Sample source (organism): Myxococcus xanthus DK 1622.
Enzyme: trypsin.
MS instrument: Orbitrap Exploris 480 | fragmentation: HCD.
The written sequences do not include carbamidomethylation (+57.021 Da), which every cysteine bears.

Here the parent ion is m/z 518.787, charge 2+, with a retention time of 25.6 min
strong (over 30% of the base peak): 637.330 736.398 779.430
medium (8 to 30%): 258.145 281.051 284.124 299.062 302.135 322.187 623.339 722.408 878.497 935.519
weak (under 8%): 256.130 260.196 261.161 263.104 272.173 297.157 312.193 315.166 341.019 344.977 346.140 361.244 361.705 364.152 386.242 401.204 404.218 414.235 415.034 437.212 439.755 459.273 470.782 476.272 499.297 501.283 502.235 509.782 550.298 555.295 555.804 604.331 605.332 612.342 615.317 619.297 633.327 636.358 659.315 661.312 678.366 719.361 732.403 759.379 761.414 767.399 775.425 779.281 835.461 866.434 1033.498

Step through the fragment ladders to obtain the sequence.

A precursor at m/z 518.787 with charge 2+ means a neutral mass of 1035.559 Da.

Start at 19.018 (water plus a proton) and follow the y series from the C-terminus:
y2 260.196: +241.178 = maybe K + L/I; order not shown
y3 361.244: +101.048 = T
y4 476.272: +115.028 = D
y5 623.339: +147.067 = F
y6 722.408: +99.069 = V
y7 779.430: +57.022 = G
y8 878.497: +99.067 = V
y9 935.519: +57.022 = G
Intact peptide (MH+) less the final y ion: 101.05 = T

Start at 1.007 (a proton) and follow the b series from the N-terminus:
b? 258.145: +257.138 = maybe E + K, or R + T; order not shown
b? 315.166: +57.021 = G
b? 414.235: +99.069 = V

These steps get as far as TGVGVFDT{241.178}, leaving the gaps open.

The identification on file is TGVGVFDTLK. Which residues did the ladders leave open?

Gap 241.178 -> LK (241.179)
Calculated mass 1035.560 Da; observed 1035.559 Da.

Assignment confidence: 99%
Assigned peaks: 258.145 b3; 260.196 y2; 263.104 int(FD); 297.157 b4-H2O; 315.166 b4; 346.140 int(FDT-H2O); 361.244 y3; 361.705 y6++; 364.152 int(FDT); 386.242 a5; 414.235 b5; 439.755 y8++; 476.272 y4; 509.782 parent-H2O++; 605.332 y5-H2O; 623.339 y5; 722.408 y6; 761.414 y7-H2O; 779.430 y7; 878.497 y8; 935.519 y9